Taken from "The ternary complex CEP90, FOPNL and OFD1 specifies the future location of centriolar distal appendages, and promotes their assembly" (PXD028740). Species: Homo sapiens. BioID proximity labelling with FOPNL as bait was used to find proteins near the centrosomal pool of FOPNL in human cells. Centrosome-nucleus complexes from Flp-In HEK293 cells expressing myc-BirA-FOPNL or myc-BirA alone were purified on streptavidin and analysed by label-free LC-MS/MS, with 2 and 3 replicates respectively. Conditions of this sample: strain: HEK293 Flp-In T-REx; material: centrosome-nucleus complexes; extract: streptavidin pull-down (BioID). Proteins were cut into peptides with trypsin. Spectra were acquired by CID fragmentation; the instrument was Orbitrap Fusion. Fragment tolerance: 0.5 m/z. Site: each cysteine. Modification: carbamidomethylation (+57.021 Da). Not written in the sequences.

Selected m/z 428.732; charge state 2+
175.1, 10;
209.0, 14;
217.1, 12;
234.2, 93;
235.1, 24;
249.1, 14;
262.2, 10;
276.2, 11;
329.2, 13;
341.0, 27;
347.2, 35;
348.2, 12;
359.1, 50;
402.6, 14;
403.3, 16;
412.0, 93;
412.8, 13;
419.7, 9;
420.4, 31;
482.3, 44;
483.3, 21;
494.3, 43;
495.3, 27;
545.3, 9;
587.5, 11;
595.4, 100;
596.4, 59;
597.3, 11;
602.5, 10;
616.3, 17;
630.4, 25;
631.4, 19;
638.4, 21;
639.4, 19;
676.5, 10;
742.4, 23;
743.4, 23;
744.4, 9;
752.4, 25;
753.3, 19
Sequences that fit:
#1 NFTFLSK (prob. 99%)
Intensity explained: 31%; Bonds covered: 4 of 6; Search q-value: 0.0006; Species: Homo sapiens
Annotated peaks:
ion	m/z
y2-NH3+	217.1
y2+ or a2+	234.2
b2+	262.2
y3+	347.2
precursor-H2O++	419.7
y4+	494.3
y5+	595.4
y6+	742.4